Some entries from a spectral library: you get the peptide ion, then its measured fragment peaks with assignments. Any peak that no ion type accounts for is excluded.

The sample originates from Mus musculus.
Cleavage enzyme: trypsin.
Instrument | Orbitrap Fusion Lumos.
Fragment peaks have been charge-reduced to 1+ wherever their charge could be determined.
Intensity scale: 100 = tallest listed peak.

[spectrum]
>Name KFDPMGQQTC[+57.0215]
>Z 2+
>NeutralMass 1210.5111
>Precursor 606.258
| m/e | I(rel) | ion |
| ----- | ----- | ----- |
| 133.043 | 16 | imm C(cam) |
| 179.048 | 100 | y1 |
| 280.096 | 62 | y2 |
| 390.142 | 19 | y3-H2O |
| 391.198 | 50 | b3 |
| 394.176 | 37 | b7-NH3²⁺ |
| 414.180 | 18 | int. PMGQ |
| 518.203 | 71 | y4-H2O |
| 619.293 | 31 | b5 |
| 804.367 | 29 | b7 |
| 932.428 | 31 | b8 |
Match probability: 90%